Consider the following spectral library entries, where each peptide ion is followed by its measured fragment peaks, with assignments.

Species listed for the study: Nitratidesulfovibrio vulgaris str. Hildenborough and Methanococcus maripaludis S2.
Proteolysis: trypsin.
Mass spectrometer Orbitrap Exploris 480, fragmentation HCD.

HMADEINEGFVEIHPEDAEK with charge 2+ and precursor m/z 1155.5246
110.072: 23.5 H immonium
128.453: 8.0
193.109: 18.1
241.112: 8.1 a_2
269.107: 41.7 b_2
322.135: 9.8 b_3-H2O
340.146: 7.5 b_3
342.132: 4.3 int PED
347.193: 8.9 y_3
372.226: 6.2
455.171: 23.6 b_4
462.221: 8.8 y_4
542.210: 8.8 int PEDAE
584.215: 20.9 b_5
669.302: 7.3 a_6
670.301: 7.4 y_6-H2O
679.272: 4.9
688.317: 100.0 y_6
697.295: 22.4 b_6
798.395: 4.7
807.367: 9.2 y_14 2+
811.345: 10.0 b_7
825.377: 34.1 y_7
897.468: 4.2
938.459: 14.1 y_8
940.386: 18.6 b_8
982.428: 7.9 b_17 2+
982.929: 10.6 b_17 2+ isotope
983.443: 4.2
997.408: 5.4 b_9
1018.452: 6.2
1021.482: 5.3 y_18 2+
1021.963: 7.1
1067.505: 14.0 y_9
1079.469: 5.2
1079.801: 8.4
1082.495: 9.3
1082.972: 18.3
1087.000: 5.4 y_19 2+
1087.496: 9.5 y_19 2+ isotope
1091.487: 5.7
1092.515: 5.0
1138.508: 7.6
1144.481: 11.1 b_10
1146.526: 19.4 precursor-H2O 2+
1147.019: 36.7 precursor-NH3 2+
1147.996: 6.9
1166.570: 8.8 y_10
1243.543: 12.3 b_11
1244.531: 7.0
1370.667: 15.0 y_12
1372.589: 14.4 b_12
1485.693: 19.3 b_13
1486.160: 6.2
1486.648: 16.2
1487.697: 4.6
1499.713: 5.4 y_13
1500.708: 5.7 y_13 isotope
1548.662: 4.1
1613.766: 11.6 y_14
1614.731: 11.7
1622.733: 19.0 b_14
1726.848: 5.4 y_15
2043.000: 6.0
Assignment confidence: 99%